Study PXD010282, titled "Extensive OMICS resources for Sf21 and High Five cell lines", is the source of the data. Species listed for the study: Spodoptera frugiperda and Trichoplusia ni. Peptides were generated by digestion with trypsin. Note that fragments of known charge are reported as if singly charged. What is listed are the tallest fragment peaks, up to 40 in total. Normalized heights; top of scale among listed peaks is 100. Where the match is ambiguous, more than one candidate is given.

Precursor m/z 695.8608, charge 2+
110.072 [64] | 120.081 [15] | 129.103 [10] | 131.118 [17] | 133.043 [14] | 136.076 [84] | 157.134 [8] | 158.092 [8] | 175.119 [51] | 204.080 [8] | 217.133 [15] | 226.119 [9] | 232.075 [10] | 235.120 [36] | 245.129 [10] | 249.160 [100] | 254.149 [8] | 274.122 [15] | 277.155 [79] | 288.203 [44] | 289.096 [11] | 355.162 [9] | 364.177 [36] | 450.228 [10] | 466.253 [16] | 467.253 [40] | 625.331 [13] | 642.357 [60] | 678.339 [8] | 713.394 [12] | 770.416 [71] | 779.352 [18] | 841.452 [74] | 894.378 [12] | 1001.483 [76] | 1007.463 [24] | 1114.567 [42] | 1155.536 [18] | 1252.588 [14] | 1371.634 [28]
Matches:
* YLLC[Carbamidomethyl]AGAPQELR (prob. 99%)
Modifications: carbamidomethylation on C4; Formula: C61H99N17O18S; Cleavages seen: 8 of 11; Stretches of unproven order: Y1-L2, P8-E10
Identified fragments:
110.072 [64] (?) | 120.081 [15] (?) | 129.103 [10] (?) | 131.118 [17] (?) | 133.043 [14] (imm(C(cam))) | 136.076 [84] (imm(Y)) | 157.134 [8] (?) | 158.092 [8] (y1-NH3) | 175.119 [51] (y1) | 204.080 [8] (internal C[Carbamidomethyl]A-CO) | 217.133 [15] (?) | 226.119 [9] (internal PQ) | 232.075 [10] (internal C[Carbamidomethyl]A) | 235.120 [36] (?) | 245.129 [10] (?) | 249.160 [100] (a2) | 254.149 [8] (?) | 274.122 [15] (internal LC[Carbamidomethyl]) | 277.155 [79] (b2) | 288.203 [44] (y2) | 289.096 [11] (internal C[Carbamidomethyl]AG) | 355.162 [9] (internal PQE) | 364.177 [36] (?) | 450.228 [10] (?) | 466.253 [16] (?) | 467.253 [40] (?) | 625.331 [13] (y5-NH3) | 642.357 [60] (y5) | 678.339 [8] (?) | 713.394 [12] (y6) | 770.416 [71] (y7) | 779.352 [18] (?) | 841.452 [74] (y8) | 894.378 [12] (?) | 1001.483 [76] (y9) | 1007.463 [24] (?) | 1114.567 [42] (y10) | 1155.536 [18] (?) | 1252.588 [14] (?) | 1371.634 [28] (?)